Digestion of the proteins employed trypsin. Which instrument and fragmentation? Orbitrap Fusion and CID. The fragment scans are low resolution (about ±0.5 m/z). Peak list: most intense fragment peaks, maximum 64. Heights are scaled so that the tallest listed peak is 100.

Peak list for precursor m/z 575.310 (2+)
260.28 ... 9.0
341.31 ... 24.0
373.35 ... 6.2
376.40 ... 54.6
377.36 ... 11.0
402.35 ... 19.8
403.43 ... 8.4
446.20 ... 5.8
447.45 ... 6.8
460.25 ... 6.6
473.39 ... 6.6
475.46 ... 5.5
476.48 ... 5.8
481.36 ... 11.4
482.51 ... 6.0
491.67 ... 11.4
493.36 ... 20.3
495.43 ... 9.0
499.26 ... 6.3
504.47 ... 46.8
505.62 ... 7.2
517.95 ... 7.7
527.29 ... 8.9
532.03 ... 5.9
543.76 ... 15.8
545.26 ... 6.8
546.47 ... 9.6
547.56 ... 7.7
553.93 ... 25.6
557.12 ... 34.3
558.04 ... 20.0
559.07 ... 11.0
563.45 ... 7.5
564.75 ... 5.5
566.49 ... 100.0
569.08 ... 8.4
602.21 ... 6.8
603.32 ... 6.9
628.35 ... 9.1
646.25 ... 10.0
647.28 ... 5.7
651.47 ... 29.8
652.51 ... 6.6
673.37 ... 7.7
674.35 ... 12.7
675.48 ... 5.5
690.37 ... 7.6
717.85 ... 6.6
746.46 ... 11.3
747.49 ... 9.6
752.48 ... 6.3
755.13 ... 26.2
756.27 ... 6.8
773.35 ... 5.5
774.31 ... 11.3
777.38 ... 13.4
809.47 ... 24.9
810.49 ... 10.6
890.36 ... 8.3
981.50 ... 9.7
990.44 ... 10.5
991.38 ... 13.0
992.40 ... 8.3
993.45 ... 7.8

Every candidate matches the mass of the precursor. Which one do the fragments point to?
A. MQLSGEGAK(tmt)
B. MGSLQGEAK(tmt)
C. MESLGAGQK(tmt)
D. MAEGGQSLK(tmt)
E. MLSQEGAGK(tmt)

Pick A, MQLSGEGAK(tmt).

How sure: high
Interpreted peaks: y1 (376.40), y1 isotope (377.36), b4 (460.25), b5-H2O (499.26), y3 (504.47), y3 isotope (505.62), parent-H2O++ (566.49), b6-H2O (628.35), b6 (646.25), y5-NH3 (673.37), y5 (690.37), b8 (774.31), y6 (777.38), y7 (890.36)